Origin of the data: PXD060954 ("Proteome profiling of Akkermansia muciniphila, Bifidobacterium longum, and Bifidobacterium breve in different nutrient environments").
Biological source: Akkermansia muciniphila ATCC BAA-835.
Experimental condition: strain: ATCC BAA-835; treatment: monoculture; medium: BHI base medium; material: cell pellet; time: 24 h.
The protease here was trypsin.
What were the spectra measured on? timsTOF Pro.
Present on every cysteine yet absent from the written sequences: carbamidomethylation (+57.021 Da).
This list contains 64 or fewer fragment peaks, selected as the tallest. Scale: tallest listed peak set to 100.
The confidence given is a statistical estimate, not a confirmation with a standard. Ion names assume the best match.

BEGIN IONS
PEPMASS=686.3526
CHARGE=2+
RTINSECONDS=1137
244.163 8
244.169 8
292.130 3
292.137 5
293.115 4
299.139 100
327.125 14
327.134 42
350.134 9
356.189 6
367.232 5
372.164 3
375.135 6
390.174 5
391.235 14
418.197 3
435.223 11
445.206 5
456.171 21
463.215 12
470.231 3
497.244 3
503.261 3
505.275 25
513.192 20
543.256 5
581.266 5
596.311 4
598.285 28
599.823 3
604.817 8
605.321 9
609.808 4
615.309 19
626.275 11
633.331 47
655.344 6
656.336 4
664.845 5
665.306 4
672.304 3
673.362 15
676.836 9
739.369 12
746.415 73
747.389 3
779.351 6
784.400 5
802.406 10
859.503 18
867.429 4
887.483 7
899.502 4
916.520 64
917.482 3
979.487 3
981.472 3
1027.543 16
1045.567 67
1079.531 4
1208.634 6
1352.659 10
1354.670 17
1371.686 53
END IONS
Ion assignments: 244.163 (y2 +PK), 391.235 (y3 +F), 505.275 (y4 +N), 633.331 (y5 +Q), 746.415 (y6 +I), 859.503 (y7 +L), 916.520 (y8 +G), 1045.567 (y9 +E), 1208.634 (y10 +Y), 604.817 (y10(2+)), 327.134 (b2 +YY), 456.171 (b3 +E), 513.192 (b4 +G), 626.275 (b5 +L), 739.369 (b6 +I), 867.429 (b7 +Q), 981.472 (b8 +N), 899.502 (y8-NH3), 1027.543 (y9-H2O), 596.311 (y10-NH3(2+)), 299.139 (a2), 598.285 (a5), 1371.686 (parent), 293.115 (YE internal), 350.134 (YEG internal), 356.189 (IQN internal), 390.174 (QNF internal), 463.215 (YEGL internal), 503.261 (IQNF internal), 605.321 (y10(2+)+i)
Putative IDs:
1) YYEGLIQNFPK, 99%
Monoisotopic mass: 1370.6871 Da | Error: +2.6 ppm | Explained intensity: 76% | Neutral mass: 1370.691 Da